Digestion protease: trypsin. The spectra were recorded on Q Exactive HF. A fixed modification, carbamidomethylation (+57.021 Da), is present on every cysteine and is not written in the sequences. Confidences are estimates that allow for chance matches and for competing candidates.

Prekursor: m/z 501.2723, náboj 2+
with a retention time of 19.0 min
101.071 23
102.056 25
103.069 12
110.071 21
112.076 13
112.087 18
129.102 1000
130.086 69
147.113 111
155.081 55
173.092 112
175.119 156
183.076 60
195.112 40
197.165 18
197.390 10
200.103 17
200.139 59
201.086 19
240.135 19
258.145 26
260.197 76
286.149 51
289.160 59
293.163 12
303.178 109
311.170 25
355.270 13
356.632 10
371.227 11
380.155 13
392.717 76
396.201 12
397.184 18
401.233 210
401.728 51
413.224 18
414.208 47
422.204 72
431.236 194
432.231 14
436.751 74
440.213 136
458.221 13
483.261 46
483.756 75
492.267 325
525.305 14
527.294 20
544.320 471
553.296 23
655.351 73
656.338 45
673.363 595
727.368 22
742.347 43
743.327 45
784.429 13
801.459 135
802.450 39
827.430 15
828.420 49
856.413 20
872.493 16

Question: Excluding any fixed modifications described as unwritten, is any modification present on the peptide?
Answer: No reportable modification.

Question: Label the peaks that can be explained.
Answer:
mz,ion
175.12,y1 +R
303.18,y2 +Q
431.24,y3 +Q
544.32,y4 +L
673.36,y5 +E
801.46,y6 +K
401.23,y6++
872.49,y7 +A
436.75,y7++
201.09,b2 +EA
458.22,b4 +KE
827.43,b7 +LQQ
286.15,y2-NH3
413.22,y3-H2O
414.21,y3-NH3
527.29,y4-NH3
655.35,y5-H2O
656.34,y5-NH3
784.43,y6-NH3
392.72,y6-NH3++
183.08,b2-H2O
311.17,b3-H2O
440.21,b4-H2O
553.30,b5-H2O
102.06,a1
173.09,a2
492.27,p-H2O++
200.14,int. AK
240.14,int. KE-H2O
258.15,int. KE
371.23,int. KEL
101.07,imm(Q)
112.09,imm(R-NH3)

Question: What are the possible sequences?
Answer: EAKELQQR (confident)

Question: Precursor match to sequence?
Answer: Theory gives m/z 501.2724; the error is then -0.1 ppm.

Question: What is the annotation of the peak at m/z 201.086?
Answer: You are looking at b2 at m/z 201.086, which corresponds to the first 2 residues (EA), charge 1+.